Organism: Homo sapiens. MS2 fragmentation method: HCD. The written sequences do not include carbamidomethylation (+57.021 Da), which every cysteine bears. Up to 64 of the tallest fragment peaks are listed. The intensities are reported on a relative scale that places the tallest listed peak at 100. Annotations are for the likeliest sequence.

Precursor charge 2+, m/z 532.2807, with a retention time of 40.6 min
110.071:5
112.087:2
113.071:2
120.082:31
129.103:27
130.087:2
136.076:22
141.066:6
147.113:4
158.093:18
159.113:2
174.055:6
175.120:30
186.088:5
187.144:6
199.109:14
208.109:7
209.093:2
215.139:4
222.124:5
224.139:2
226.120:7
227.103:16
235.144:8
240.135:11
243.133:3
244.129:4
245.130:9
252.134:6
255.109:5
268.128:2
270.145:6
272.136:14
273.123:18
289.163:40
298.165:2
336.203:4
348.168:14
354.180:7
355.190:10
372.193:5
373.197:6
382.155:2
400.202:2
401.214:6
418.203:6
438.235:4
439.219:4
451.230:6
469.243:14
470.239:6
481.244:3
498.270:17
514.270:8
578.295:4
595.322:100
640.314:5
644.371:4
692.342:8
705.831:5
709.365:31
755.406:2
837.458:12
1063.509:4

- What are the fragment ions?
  {"y1 +R": 175.120, "y3 +PE": 401.214, "y4 +P": 498.270, "y5 +P": 595.322, "y5++": 298.165, "y6 +N": 709.365, "y6++": 355.190, "y7 +K": 837.458, "b2 +PE": 227.103, "b4 +KN": 469.243, "y1-NH3": 158.093, "y4-NH3": 481.244, "y5-NH3": 578.295, "y6-NH3": 692.342, "b2-H2O": 209.093, "b4-H2O": 451.230, "b4-H2O++": 226.120, "b7-NH3++": 372.193, "a2": 199.109, "imm(R-NH3)": 112.087}

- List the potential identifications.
  * PEKNPPPER [0.99]

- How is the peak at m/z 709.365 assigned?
  m/z 709.365 = y6; the last 6 residues (NPPPER), charge 1+.

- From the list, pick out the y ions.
  y1, y3, y4, y5, y6 and y7.

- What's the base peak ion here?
  Peak m/z 595.322 -> y5: the last 5 residues (PPPER), charge 1+.

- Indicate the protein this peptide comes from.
  Tyrosine-protein kinase BTK (BTK, Q06187), residues 69 to 77.